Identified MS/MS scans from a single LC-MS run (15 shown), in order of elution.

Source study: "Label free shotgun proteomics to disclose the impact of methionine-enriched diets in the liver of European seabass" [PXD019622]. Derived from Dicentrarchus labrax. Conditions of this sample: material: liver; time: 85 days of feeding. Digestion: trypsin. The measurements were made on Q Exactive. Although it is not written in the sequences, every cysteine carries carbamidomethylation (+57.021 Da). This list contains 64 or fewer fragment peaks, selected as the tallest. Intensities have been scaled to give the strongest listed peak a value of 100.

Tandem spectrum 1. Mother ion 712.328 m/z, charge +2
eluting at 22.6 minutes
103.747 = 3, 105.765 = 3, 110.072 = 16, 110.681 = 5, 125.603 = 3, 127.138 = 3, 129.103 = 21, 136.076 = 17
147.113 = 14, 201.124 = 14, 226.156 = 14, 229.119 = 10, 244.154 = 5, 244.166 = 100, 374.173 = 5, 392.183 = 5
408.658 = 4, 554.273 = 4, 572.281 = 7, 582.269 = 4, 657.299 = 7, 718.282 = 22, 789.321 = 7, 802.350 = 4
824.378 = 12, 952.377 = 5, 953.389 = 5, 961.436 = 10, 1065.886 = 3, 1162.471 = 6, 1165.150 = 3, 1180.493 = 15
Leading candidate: EVYAHGYSTGDPK
Reliability: confident
Elemental formula: C63H90N16O22
Explained intensity: 75%
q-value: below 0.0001
Measured neutral mass: 1422.641 Da
Ion assignments: y2 = 244.166, y1-H2O = 129.103, imm Y = 136.076, imm H = 110.072, b11 = 1180.493, a2 = 201.124, y2-H2O = 226.156, y1 = 147.113, y8 = 824.378, y9 = 961.436, b2 = 229.119, b6 = 657.299, b3-H2O = 374.173, b3 = 392.183, b5-H2O = 582.269, b7-H2O = 802.350

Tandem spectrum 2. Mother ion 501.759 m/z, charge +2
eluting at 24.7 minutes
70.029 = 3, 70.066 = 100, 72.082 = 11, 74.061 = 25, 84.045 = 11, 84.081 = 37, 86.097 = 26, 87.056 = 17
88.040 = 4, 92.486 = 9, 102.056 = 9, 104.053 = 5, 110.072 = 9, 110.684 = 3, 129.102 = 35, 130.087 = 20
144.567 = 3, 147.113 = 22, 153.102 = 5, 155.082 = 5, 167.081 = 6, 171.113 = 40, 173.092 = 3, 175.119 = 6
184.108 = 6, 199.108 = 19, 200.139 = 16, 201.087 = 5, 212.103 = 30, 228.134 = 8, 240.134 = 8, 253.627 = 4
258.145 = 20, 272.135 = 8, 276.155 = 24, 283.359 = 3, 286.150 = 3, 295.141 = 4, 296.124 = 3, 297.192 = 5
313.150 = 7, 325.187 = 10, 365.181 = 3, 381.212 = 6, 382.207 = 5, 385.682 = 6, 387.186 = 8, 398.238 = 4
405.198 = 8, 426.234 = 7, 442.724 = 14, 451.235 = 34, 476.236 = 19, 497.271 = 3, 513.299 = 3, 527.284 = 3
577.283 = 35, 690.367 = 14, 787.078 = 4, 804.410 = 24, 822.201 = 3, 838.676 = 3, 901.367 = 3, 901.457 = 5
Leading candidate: TPNLTAEEK
Reliability: confident
Elemental formula: C42H71N11O17
Explained intensity: 84%
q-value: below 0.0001
Measured neutral mass: 1001.503 Da
Ion assignments: imm P = 70.066, a2 = 171.113, imm K-NH3 = 84.081, y1-H2O = 129.102, y5 = 577.283, y8²⁺ = 451.235, int(PN) = 212.103, imm L/I = 86.097, a1 = 74.061, y2 = 276.155, y7 = 804.410, y1 = 147.113, y2-H2O = 258.145, y1-NH3 = 130.087, y4 = 476.236, b2 = 199.108, imm N = 87.056, int(NL-CO) = 200.139, y8-NH3²⁺ = 442.724, y6 = 690.367, imm E-H2O = 84.045, int(PNL) = 325.187, imm E = 102.056, y3-H2O = 387.186, int(NL) = 228.134, y3 = 405.198, b3 = 313.150, b4 = 426.234, int(PN-CO) = 184.108, y8 = 901.457, int(AE) = 201.087, int(TA-H2O) = 155.082, b3-H2O = 295.141, a4 = 398.238, int(TA) = 173.092, b5 = 527.284, int(PNLTA) = 497.271, b3-NH3 = 296.124

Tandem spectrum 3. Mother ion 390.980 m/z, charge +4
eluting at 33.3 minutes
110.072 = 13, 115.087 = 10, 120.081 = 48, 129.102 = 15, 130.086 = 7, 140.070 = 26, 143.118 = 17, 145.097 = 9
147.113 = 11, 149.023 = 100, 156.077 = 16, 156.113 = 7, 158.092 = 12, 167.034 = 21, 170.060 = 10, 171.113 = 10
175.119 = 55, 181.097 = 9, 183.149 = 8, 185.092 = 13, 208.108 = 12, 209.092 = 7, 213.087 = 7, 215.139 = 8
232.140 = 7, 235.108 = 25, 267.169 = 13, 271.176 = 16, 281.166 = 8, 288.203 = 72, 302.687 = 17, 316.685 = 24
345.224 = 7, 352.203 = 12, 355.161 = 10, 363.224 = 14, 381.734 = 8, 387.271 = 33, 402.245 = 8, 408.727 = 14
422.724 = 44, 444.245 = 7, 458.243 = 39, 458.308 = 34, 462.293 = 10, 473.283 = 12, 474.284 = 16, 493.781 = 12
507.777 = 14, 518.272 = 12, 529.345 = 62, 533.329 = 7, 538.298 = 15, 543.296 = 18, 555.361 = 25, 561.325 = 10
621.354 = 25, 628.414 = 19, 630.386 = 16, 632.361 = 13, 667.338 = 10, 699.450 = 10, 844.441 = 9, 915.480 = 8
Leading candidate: ETAAVRPHAVAAVLR
Reliability: confident
Elemental formula: C68H117N23O19
Explained intensity: 44%
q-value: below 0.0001
Measured neutral mass: 1559.891 Da
Ion assignments: y2 = 288.203, y5 = 529.345, y1 = 175.119, b8-H2O²⁺ = 422.724, b9-H2O²⁺ = 458.243, y4 = 458.308, y3 = 387.271, y6 = 628.414, b11-H2O²⁺ = 543.296, int(AV-CO) = 143.118, y2-NH3 = 271.176, y12²⁺ = 630.386, b10-H2O²⁺ = 507.777, imm H = 110.072, y1-NH3 = 158.092, b4-H2O = 355.161, y7 = 699.450, int(AV) = 171.113, b8-H2O = 844.441, b9-H2O = 915.480, b2-H2O = 213.087

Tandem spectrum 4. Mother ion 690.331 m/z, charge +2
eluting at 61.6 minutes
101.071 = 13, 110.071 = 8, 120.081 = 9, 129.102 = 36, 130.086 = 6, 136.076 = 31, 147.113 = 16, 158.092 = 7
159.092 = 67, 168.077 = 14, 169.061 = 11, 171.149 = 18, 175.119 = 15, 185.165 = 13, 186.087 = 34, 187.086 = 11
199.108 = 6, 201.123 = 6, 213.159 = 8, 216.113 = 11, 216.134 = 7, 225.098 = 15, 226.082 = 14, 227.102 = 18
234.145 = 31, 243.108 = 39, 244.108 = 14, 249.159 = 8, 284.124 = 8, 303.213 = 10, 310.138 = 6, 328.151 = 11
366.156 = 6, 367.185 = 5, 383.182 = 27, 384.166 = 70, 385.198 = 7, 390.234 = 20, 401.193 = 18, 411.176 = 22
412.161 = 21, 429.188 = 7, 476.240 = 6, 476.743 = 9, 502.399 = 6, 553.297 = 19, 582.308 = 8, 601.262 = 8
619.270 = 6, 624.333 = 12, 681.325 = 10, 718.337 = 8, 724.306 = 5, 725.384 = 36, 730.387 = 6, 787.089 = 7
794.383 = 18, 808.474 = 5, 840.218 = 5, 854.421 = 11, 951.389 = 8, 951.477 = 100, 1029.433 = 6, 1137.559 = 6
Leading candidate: QGGWPETAYGVSK
Reliability: confident
Elemental formula: C62H90N16O20
Explained intensity: 69%
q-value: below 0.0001
Measured neutral mass: 1378.647 Da
Ion assignments: y9 = 951.477, imm W = 159.092, b3 = 243.108, y7 = 725.384, y1-H2O = 129.102, b2 = 186.087, y2 = 234.145, imm Y = 136.076, b4-H2O = 411.176, b4-NH3 = 412.161, y4 = 390.234, y5 = 553.297, int(PE) = 227.102, a4 = 401.193, y1 = 147.113, b3-H2O = 225.098, b2-H2O = 168.077, int(GW) = 244.108, b3-NH3 = 226.082, a1 = 101.071, y6 = 624.333, int(GW-CO) = 216.113, b2-NH3 = 169.061, y8 = 854.421, int(PET) = 328.151, precursor-H2O²⁺ = 681.325, y2-H2O = 216.134, b4 = 429.188, a2 = 158.092, int(PETAYG) = 619.270, y1-NH3 = 130.086, b10-H2O = 1029.433, int(PET-H2O) = 310.138, y10 = 1137.559, y9²⁺ = 476.240, int(PE-CO) = 199.108

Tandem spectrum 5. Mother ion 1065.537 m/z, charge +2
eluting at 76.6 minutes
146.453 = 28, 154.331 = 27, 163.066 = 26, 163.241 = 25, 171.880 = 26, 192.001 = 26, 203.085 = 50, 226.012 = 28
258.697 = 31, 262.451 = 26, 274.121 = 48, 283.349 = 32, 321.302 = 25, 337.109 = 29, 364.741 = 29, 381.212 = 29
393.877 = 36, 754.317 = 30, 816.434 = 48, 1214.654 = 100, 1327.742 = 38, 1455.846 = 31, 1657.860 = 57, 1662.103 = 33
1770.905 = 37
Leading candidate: AMAAQSDQIGVIEGLHGAAYK
Reliability: probable
Elemental formula: C92H148N26O30S
Explained intensity: 41%
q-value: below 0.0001
Measured neutral mass: 2129.059 Da
Ion assignments: y12 = 1214.654, y16 = 1657.860, b2 = 203.085, y8 = 816.434, b3 = 274.121, y13 = 1327.742, y3 = 381.212

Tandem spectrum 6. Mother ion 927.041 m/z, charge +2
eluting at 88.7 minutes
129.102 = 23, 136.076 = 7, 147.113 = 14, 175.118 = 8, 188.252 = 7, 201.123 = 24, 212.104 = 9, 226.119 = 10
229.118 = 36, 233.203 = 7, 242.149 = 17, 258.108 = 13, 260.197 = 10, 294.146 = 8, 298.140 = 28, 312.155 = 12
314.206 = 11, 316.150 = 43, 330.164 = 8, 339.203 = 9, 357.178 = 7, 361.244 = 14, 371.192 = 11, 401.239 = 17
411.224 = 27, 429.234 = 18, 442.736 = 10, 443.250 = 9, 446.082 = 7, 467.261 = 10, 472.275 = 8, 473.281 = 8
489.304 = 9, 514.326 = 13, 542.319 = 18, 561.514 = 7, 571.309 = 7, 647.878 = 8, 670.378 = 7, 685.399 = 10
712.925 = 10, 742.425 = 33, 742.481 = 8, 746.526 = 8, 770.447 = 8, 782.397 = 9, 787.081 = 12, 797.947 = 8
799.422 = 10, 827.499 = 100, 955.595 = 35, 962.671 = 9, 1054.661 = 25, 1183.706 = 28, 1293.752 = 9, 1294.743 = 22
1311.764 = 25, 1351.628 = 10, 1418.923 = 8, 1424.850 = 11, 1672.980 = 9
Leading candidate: VESLLQEVKPQIQTLK
Reliability: confident
Elemental formula: C83H145N21O26
Explained intensity: 77%
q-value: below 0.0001
Measured neutral mass: 1852.067 Da
Ion assignments: y7 = 827.499, b3 = 316.150, b2 = 229.118, y8 = 955.595, y10 = 1183.706, b3-H2O = 298.140, b4-H2O = 411.224, y11 = 1311.764, y9 = 1054.661, a2 = 201.123, y1-H2O = 129.102, y11-NH3 = 1294.743, b4 = 429.234, b5 = 542.319, int(LQ) = 242.149, a4 = 401.239, y3 = 361.244, y1 = 147.113, a5 = 514.326, int(QE) = 258.108, int(ESL-H2O) = 312.155, int(SLL) = 314.206, y12 = 1424.850, int(LQE) = 371.192, y12²⁺ = 712.925, y2 = 260.197, b7 = 799.422, int(PQIQ) = 467.261, int(PQ) = 226.119, y4 = 489.304, y11-H2O = 1293.752, int(PQI) = 339.203, int(ESLL) = 443.250, b7-NH3 = 782.397, int(ESL) = 330.164, y4-NH3 = 472.275, y11-NH3²⁺ = 647.878, b6 = 670.378, int(QEV) = 357.178

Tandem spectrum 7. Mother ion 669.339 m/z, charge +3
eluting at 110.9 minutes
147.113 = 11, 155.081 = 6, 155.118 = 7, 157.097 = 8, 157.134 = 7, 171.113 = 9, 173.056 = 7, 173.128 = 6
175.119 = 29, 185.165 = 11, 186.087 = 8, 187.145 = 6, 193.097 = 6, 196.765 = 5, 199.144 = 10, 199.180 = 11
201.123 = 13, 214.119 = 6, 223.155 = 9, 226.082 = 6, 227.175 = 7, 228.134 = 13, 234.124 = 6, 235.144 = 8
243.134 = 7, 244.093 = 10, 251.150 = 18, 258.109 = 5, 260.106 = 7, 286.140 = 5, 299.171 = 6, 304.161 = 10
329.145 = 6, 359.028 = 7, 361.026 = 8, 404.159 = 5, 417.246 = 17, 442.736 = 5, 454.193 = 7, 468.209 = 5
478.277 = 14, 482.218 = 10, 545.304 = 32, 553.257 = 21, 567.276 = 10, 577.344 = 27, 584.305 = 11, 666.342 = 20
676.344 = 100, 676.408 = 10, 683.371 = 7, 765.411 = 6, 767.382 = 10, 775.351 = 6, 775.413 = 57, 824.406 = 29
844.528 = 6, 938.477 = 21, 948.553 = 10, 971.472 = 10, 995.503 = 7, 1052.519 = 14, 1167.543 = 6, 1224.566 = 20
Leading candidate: LNAGEVVVGDGGYVMQLER
Reliability: confident
Elemental formula: C86H140N24O29S
Explained intensity: 56%
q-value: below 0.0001
Measured neutral mass: 2004.995 Da
Ion assignments: y5 = 676.344, y6 = 775.413, y4 = 545.304, y1 = 175.119, y7 = 938.477, y11 = 1224.566, b7-NH3 = 666.342, y3 = 417.246, y9 = 1052.519, b2 = 228.134, b6 = 584.305, y2 = 304.161, b6-NH3 = 567.276, int(VV) = 199.144, int(NA) = 186.087, int(VG) = 157.097, y8 = 995.503, int(GD) = 173.056, b7 = 683.371, int(LE) = 243.134, int(MQ) = 260.106, b8-NH3 = 765.411, y10 = 1167.543, int(VGDG) = 329.145, b3 = 299.171, int(AGE) = 258.109, b5-NH3 = 468.209, int(GEV) = 286.140

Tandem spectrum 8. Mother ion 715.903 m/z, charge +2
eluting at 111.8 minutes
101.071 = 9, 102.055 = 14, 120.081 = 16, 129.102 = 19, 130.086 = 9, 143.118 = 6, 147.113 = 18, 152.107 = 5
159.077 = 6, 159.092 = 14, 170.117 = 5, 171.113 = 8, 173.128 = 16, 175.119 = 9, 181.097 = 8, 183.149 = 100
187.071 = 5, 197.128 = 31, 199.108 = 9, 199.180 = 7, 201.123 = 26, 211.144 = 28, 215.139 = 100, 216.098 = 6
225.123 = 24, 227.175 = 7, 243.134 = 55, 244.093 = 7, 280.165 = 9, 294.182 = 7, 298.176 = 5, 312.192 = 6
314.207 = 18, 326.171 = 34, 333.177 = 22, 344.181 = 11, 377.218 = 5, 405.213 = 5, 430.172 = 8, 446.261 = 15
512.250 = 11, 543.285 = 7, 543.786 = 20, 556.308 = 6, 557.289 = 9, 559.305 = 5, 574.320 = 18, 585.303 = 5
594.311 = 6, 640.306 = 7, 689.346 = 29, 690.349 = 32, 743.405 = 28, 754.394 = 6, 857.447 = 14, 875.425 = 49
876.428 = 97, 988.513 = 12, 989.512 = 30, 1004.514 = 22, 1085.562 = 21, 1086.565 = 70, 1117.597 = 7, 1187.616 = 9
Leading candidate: SLIIFNPTEQLR
Reliability: probable
Elemental formula: C65H107N17O19
Explained intensity: 15%
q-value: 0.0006
Measured neutral mass: 1429.791 Da
Ion assignments: y6 = 743.405, b2 = 201.123, y8 = 1004.514, b3 = 314.207, imm F = 120.081, a2 = 173.128, imm E = 102.055, y7 = 857.447, y1 = 175.119, imm Q = 101.071, y9 = 1117.597, y9²⁺ = 559.305
Looks chimeric with: ELTPIWDQLGEK [z=2] - y1 = 147.113, b2 = 243.134, y3 = 333.177, b3 = 344.181, y4 = 446.261, y5 = 574.320, y6 = 689.346, y7 = 875.425, y8 = 988.513, y9 = 1085.562

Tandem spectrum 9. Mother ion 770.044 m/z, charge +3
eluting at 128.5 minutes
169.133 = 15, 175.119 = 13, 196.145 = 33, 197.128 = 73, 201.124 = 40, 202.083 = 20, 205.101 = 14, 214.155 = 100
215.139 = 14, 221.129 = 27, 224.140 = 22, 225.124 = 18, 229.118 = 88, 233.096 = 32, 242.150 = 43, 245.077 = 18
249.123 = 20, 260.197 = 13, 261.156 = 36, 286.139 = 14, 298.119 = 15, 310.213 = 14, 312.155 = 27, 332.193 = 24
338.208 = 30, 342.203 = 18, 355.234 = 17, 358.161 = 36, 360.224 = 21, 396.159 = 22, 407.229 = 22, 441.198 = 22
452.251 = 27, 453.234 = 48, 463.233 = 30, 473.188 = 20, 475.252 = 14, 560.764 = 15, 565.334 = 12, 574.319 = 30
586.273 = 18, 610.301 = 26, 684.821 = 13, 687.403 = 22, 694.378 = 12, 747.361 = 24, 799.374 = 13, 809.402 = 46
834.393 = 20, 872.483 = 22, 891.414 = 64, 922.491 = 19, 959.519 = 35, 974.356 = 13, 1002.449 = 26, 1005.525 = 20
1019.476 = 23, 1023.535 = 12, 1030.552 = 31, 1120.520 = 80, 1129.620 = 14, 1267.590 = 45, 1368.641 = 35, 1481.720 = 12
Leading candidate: QLLDLEDLTFTQGSHFMANK
Reliability: confident
Elemental formula: C102H158N26O33S
Explained intensity: 70%
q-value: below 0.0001
Measured neutral mass: 2307.110 Da
Ion assignments: a2 = 214.155, int(LD) = 229.118, y10 = 1120.520, int(LT-H2O) = 197.128, y8 = 891.414, b4-NH3 = 453.234, b7-H2O = 809.402, y11 = 1267.590, b2 = 242.150, int(LD-CO) = 201.124, y2 = 261.156, int(DLE) = 358.161, y12 = 1368.641, y4 = 463.233, b3-NH3 = 338.208, int(TF-CO) = 221.129, b4-H2O = 452.251, y5 = 610.301, y9-NH3 = 1002.449, y6 = 747.361, y3 = 332.193, y9 = 1019.476, b2-H2O = 224.140, int(DLED) = 473.188, y7 = 834.393, int(TF) = 249.123, b8-H2O = 922.491, b2-NH3 = 225.124, int(LLD) = 342.203, int(ED) = 245.077, b3 = 355.234, y10²⁺ = 560.764, int(LT) = 215.139, y12²⁺ = 684.821, b5-H2O = 565.334, y13 = 1481.720, b6-H2O = 694.378, b9-H2O = 1023.535

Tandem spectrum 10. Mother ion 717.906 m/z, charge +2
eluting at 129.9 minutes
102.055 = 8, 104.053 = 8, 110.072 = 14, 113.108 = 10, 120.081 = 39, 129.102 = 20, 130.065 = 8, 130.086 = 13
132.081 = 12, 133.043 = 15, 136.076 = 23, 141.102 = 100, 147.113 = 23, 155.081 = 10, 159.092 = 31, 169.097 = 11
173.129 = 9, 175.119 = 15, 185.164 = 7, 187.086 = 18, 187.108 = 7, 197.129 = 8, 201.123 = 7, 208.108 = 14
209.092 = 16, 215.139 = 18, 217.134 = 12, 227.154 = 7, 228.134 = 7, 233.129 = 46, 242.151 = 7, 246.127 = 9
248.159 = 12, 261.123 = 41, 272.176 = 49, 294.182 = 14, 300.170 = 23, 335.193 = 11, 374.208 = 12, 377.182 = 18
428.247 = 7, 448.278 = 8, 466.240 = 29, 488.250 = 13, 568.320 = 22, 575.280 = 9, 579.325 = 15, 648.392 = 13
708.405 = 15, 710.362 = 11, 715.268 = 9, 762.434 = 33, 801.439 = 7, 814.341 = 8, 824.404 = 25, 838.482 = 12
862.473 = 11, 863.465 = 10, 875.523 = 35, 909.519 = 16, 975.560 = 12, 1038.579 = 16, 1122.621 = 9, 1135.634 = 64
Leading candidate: IWPYINSLLSTK
Reliability: confident
Elemental formula: C69H107N15O18
Explained intensity: 38%
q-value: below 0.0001
Measured neutral mass: 1433.797 Da
Ion assignments: y10 = 1135.634, a2 = 272.176, y8 = 875.523, y7 = 762.434, imm W = 159.092, y1 = 147.113, imm Y = 136.076, b2 = 300.170, y10²⁺ = 568.320, y1-H2O = 129.102, y9 = 1038.579, int(PYIN) = 488.250, y1-NH3 = 130.086, y6 = 648.392, y2 = 248.159, int(PYI) = 374.208, y3 = 335.193, int(PYINS) = 575.280, y4 = 448.278, int(INSL) = 428.247

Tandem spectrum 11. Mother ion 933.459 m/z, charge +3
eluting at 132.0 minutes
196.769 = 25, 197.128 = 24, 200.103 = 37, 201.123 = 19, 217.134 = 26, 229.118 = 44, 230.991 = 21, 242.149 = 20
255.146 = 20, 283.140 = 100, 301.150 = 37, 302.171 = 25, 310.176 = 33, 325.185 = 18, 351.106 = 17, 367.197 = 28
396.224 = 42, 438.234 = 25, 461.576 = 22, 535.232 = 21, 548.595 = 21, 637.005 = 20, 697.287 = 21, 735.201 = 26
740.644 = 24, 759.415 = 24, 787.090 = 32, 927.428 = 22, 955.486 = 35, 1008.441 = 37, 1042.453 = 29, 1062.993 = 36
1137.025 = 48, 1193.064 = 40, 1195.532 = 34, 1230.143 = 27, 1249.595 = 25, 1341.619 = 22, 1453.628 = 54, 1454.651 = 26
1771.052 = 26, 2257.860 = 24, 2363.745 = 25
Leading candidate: GAATIIFETIDREPEIDCLSEAGYK
Reliability: probable
Elemental formula: C122H192N30O43S
Explained intensity: 35%
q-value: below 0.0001
Measured neutral mass: 2797.355 Da
Ion assignments: b4-H2O = 283.140, b5-H2O = 396.224, y20²⁺ = 1193.064, b4 = 301.150, b3 = 200.103, y18²⁺ = 1062.993, y2 = 310.176, y9 = 1042.453, y3 = 367.197, y21²⁺ = 1249.595, y4 = 438.234, y8 = 927.428

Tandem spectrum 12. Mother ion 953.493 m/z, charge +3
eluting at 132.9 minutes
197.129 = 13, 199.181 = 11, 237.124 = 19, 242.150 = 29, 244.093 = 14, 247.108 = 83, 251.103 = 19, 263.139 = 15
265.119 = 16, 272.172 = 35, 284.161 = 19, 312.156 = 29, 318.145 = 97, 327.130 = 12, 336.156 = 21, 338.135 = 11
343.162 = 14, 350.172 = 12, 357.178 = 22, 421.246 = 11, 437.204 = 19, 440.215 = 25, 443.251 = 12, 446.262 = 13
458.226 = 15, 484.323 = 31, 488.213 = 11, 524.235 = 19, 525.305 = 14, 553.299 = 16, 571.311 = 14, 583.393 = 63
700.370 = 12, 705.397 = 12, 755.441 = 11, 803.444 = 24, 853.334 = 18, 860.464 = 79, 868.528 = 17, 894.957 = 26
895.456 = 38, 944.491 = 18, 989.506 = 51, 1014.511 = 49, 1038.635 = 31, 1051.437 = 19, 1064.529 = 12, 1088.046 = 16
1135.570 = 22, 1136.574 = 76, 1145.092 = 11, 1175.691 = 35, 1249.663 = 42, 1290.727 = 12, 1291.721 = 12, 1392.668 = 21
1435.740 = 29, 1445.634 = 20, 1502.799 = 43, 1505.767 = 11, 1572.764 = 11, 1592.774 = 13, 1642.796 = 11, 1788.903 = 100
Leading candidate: LQDTILFPEGGGQPDDHGLIGDVPVLR
Reliability: confident
Elemental formula: C127H200N34O41
Explained intensity: 30%
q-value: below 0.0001
Measured neutral mass: 2857.457 Da
Ion assignments: y5 = 583.393, y20²⁺ = 1014.511, y14 = 1502.799, y11 = 1175.691, y10 = 1038.635, y4 = 484.323, int(DVP) = 312.156, b2 = 242.150, b4-H2O = 440.215, b3 = 357.178, y8 = 868.528, b5-H2O = 553.299, y21²⁺ = 1088.046, b4 = 458.226, b5 = 571.311, int(EGG) = 244.093, y12+i = 1291.721, y12 = 1290.727, int(DTIL) = 443.251, y7 = 755.441
Looks chimeric with: VAGDEWLFEGPGTYIPR [z=2] - y2 = 272.172, b4 = 343.162, y7 = 803.444, y8 = 860.464, y9 = 989.506, y10 = 1136.574, y11 = 1249.663, y12 = 1435.740

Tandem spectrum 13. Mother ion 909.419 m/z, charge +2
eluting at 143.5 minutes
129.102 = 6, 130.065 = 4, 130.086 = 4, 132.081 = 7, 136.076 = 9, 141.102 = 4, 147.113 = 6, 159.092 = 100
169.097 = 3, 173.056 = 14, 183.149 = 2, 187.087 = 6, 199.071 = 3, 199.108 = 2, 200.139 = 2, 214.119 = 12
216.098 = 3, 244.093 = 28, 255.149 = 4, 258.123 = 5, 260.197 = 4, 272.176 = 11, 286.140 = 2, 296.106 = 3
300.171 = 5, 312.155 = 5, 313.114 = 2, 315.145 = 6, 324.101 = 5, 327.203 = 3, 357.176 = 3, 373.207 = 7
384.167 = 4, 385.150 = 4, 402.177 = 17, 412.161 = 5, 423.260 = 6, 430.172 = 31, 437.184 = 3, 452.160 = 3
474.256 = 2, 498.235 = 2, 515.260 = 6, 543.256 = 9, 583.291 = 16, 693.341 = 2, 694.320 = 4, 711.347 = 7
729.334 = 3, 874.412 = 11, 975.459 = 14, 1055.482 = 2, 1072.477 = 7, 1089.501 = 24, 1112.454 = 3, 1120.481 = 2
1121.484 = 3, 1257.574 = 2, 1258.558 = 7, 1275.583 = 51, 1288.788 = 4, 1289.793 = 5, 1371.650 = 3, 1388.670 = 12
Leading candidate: DGAWIWNTYQCYLK
Reliability: confident
Elemental formula: C85H116N20O23S
Explained intensity: 81%
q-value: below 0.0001
Measured neutral mass: 1816.823 Da
Ion assignments: imm W = 159.092, y9 = 1275.583, b4 = 430.172, b3 = 244.093, y8 = 1089.501, a4 = 402.177, y4 = 583.291, y7 = 975.459, b2 = 173.056, y10 = 1388.670, int(WI-CO) = 272.176, y6 = 874.412, b5 = 543.256, imm Y = 136.076, y5 = 711.347, y9-NH3 = 1258.558, y8-NH3 = 1072.477, y1 = 147.113, y3 = 423.260, a5 = 515.260, y1-H2O = 129.102, int(GAW) = 315.145, int(WI) = 300.171, b4-H2O = 412.161, int(AW) = 258.123, int(CY) = 324.101, y1-NH3 = 130.086, y2 = 260.197, y5-NH3 = 694.320, a3 = 216.098, int(YQC) = 452.160, b6 = 729.334, int(CY-CO) = 296.106, int(CYL) = 437.184, y10-NH3 = 1371.650, y9-H2O = 1257.574

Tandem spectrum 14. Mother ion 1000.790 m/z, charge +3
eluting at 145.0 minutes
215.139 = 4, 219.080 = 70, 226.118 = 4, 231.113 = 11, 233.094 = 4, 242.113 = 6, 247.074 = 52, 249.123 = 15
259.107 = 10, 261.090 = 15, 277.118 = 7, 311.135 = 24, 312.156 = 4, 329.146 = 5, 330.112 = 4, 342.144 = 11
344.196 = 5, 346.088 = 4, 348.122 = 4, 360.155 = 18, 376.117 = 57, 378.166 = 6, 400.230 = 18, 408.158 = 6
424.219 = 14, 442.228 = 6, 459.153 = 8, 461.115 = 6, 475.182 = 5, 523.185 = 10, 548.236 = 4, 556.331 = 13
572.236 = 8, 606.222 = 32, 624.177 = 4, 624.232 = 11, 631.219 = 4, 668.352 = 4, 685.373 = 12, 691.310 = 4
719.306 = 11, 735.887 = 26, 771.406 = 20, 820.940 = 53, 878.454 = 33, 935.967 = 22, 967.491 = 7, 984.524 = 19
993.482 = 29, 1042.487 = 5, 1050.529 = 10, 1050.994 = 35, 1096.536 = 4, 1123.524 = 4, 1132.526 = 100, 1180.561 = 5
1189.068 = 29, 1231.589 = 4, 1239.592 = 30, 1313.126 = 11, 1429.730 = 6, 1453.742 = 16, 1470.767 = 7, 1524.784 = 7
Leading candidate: DMEFTIYDDDDVAPFLEGLEERPQR
Reliability: confident
Elemental formula: C131H194N32O47S
Explained intensity: 87%
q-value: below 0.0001
Measured neutral mass: 2999.348 Da
Ion assignments: y19²⁺ = 1132.526, a2 = 219.080, b3 = 376.117, y14²⁺ = 820.940, b2 = 247.074, y18²⁺ = 1050.994, y15²⁺ = 878.454, b5-H2O = 606.222, y21²⁺ = 1239.592, y17²⁺ = 993.482, y20²⁺ = 1189.068, y12²⁺ = 735.887, y16²⁺ = 935.967, y13²⁺ = 771.406, y8 = 984.524, int(EFT-H2O) = 360.155, y3 = 400.230, y12-NH3 = 1453.742, int(ME) = 261.090, int(FT) = 249.123, y4 = 556.331, y5 = 685.373, b6-H2O = 719.306, y22²⁺ = 1313.126, b5 = 624.232, int(FT-H2O) = 231.113, b4 = 523.185, int(EF-H2O) = 259.107, int(EF) = 277.118, y8-NH3 = 967.491, y13-NH3 = 1524.784, y12 = 1470.767, int(EFT) = 378.166, int(MEF) = 408.158, int(DDDD) = 461.115, y18-NH3²⁺ = 1042.487, y20-NH3²⁺ = 1180.561, int(PQ) = 226.118, int(DDD) = 346.088, y9-NH3 = 1096.536, a3 = 348.122, int(ME-CO) = 233.094, y5-NH3 = 668.352, y19-H2O²⁺ = 1123.524, int(TI) = 215.139

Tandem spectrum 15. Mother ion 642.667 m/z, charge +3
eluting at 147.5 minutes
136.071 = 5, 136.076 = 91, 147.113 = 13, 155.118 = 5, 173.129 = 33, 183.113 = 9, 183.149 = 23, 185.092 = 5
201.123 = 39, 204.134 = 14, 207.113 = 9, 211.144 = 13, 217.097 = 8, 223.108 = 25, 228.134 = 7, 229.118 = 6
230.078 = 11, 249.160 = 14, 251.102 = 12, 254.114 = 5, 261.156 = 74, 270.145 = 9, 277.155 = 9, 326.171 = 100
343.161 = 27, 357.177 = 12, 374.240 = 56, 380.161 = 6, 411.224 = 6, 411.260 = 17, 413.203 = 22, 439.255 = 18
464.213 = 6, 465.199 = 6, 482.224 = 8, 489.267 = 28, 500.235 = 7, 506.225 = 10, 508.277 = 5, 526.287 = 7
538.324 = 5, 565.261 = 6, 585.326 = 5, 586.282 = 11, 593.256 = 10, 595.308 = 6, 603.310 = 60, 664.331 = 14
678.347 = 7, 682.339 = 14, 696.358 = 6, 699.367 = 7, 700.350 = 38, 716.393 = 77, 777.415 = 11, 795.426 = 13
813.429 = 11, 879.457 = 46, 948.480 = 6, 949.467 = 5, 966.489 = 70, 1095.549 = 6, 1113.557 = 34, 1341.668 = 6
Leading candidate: VTSSPLDIFSYLNDIGGK
Reliability: confident
Elemental formula: C87H136N20O29
Explained intensity: 87%
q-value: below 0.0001
Measured neutral mass: 1924.979 Da
Ion assignments: int(PLD) = 326.171, imm Y = 136.076, y7 = 716.393, y3 = 261.156, y9 = 966.489, y6 = 603.310, y4 = 374.240, y8 = 879.457, b2 = 201.123, b7 = 700.350, y10 = 1113.557, a2 = 173.129, y5 = 489.267, int(LND) = 343.161, int(SY-CO) = 223.108, int(PL-CO) = 183.149, int(SPLD) = 413.203, int(PLDI) = 439.255, int(YL-CO) = 249.160, y2 = 204.134, b7-H2O = 682.339, y1 = 147.113, int(PL) = 211.144, b8-H2O = 795.426, int(SY) = 251.102, b4-H2O = 357.177, int(ND) = 230.078, b8 = 813.429, y6-NH3 = 586.282, int(YLND) = 506.225, b3-H2O = 270.145, b2-H2O = 183.113, int(YL) = 277.155, int(LN) = 228.134, y7-NH3 = 699.367, y12 = 1341.668, int(LD) = 229.118, y10-H2O = 1095.549, y9-H2O = 948.480, int(SP) = 185.092, y9-NH3 = 949.467, b6 = 585.326